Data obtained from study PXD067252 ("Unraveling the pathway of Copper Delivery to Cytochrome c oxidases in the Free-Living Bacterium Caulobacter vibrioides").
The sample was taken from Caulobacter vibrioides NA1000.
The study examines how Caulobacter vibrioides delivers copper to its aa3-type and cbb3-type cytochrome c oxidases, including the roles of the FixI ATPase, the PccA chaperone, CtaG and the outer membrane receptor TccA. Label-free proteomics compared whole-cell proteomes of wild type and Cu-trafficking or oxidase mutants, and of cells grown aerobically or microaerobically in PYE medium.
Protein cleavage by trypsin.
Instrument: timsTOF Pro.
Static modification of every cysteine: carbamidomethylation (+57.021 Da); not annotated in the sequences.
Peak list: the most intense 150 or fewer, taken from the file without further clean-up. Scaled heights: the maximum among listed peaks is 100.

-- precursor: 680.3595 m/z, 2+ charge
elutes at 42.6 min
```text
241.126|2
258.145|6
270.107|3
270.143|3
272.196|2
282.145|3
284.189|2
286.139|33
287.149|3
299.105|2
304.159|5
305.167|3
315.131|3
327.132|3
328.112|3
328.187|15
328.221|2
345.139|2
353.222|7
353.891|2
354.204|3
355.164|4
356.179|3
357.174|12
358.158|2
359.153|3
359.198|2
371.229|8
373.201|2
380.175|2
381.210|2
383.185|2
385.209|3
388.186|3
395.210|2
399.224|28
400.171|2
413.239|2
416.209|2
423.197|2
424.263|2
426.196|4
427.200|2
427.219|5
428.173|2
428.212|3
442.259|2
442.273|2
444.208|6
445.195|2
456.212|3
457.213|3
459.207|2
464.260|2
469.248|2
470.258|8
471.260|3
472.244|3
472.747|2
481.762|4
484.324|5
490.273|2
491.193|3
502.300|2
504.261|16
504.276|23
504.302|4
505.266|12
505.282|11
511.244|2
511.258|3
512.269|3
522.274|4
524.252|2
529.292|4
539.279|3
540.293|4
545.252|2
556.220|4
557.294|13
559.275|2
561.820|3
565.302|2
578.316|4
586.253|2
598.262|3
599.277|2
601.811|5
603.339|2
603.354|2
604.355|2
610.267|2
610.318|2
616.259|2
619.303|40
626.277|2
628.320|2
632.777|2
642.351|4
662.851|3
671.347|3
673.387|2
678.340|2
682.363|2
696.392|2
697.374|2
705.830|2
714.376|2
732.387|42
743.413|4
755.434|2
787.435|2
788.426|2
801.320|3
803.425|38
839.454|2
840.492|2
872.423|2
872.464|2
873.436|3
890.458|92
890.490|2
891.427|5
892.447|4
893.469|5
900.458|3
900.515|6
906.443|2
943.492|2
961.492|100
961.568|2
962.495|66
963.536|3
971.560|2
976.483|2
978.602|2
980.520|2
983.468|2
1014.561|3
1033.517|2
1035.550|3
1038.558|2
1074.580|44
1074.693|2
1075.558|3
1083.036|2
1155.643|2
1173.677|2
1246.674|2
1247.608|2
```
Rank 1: ADVIASALDSLER
Confidence: 0.99
Modified residues: none; Precursor mass error: +0.2 ppm; Cleavages seen: 8 of 12; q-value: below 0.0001; Protein match: tRNA (guanine-N(1)-)-methyltransferase (trmD, Q9ABM9); Order taken from the database: A1-V3, S10-L11, E12-R13
Labelled peaks: a3 at 258.15, b3 at 286.14, y2 at 304.16, internal DVI at 328.19, a4 at 371.23, b4-H2O at 381.21, b4 at 399.22, internal DSLE at 445.20, b5 at 470.26, b5+i at 471.26, y9-H2O(2+) at 472.24, y9-H2O(2+)+i at 472.75, y4 at 504.28, y4+i at 505.28, b6-H2O at 539.28, b6 at 557.29, y11-H2O(2+) at 578.32, b7-H2O at 610.32, y5 at 619.30, p-H2O(2+) at 671.35, y6-H2O at 714.38, y6 at 732.39, y7 at 803.43, y8-NH3 at 873.44, y8 at 890.46, y9-H2O at 943.49, y9 at 961.49, y9+i at 962.50, y10 at 1074.58, y11-H2O at 1155.64
Probably mixed in: TDELLNALGLGDK, 2+, precursor 679.86. Ions: b4 at 459.21, y7 at 673.39, y8 at 787.44, y9 at 900.52